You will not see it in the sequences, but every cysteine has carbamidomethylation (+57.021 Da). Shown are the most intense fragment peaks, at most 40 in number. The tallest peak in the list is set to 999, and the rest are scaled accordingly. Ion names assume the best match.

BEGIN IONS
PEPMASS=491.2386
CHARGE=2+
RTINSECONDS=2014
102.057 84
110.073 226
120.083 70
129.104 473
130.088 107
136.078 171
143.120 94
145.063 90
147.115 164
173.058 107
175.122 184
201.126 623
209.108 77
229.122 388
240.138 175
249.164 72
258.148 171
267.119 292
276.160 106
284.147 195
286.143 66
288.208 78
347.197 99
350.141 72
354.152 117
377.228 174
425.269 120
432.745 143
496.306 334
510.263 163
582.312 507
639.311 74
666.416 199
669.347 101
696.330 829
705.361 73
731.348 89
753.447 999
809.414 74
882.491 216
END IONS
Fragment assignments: {"102.057": "imm E", "129.104": "y1-H2O", "130.088": "y1-NH3", "136.078": "imm Y", "145.063": "a2", "147.115": "y1", "173.058": "b2", "258.148": "a3", "276.160": "y2", "286.143": "b3", "347.197": "y3", "350.141": "internal GEY", "510.263": "y4", "639.311": "y5", "696.330": "y6", "809.414": "y7"}
Shortlist:
  DGLGEYAEK (high)
Mass error: +17.9 ppm
Bonds covered: 7 of 8
Measured neutral mass: 980.463 Da
Order not shown by the fragments: D1-G2

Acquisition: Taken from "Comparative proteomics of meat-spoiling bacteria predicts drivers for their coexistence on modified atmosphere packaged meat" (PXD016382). The sample: material: bacterial cells; medium: meat simulation medium; time: exponential growth phase. The sample was digested using trypsin. These are HCD spectra acquired on Q Exactive HF-X.